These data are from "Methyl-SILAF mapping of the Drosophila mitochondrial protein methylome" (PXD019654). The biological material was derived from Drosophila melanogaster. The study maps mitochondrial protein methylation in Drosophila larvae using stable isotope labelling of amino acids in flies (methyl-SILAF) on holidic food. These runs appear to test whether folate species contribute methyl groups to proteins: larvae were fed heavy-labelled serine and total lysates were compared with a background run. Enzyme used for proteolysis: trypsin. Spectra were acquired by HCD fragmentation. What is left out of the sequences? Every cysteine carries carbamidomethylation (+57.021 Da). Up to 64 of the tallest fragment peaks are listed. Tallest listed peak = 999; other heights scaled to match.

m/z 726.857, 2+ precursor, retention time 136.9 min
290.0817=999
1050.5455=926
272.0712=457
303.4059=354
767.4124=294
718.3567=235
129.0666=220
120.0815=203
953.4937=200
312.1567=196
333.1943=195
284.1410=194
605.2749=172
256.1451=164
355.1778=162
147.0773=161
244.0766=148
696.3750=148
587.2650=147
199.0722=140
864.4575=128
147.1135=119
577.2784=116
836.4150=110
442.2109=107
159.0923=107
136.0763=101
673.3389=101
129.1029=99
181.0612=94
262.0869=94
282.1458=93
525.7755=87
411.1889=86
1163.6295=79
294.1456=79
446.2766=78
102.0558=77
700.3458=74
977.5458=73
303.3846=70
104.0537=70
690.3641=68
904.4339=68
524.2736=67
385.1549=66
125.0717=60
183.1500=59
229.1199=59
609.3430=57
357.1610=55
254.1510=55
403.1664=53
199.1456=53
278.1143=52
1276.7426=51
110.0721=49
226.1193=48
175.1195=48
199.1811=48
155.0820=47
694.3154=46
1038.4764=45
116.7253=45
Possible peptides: {"ECIPWASYIWK": 0.99}
Formula: C70H97N15O17S
Calculated mass: 1451.6908 Da
Explained intensity: 59%
Bonds covered: 9 of 10
Neutral mass: 1451.699 Da
Residues whose order the peaks leave open: E1-C2
Identified fragments: 290.0817 -> b2 | 1050.5455 -> y8 | 272.0712 -> b2-H2O | 767.4124 -> y6 | 718.3567 -> PWASYI internal | 953.4937 -> y7 | 333.1943 -> y2 | 284.1410 -> PW internal | 605.2749 -> PWASY internal | 256.1451 -> PW-CO internal | 355.1778 -> PWA internal | 696.3750 -> y5 | 147.1135 -> y1 | 442.2109 -> PWAS internal | 159.0923 -> imm(W) | 136.0763 -> imm(Y) | 129.1029 -> y1-H2O | 262.0869 -> a2 | 525.7755 -> y8++ | 1163.6295 -> y9 | 446.2766 -> y3 | 102.0558 -> a1 | 385.1549 -> b3-H2O | 609.3430 -> y4 | 403.1664 -> b3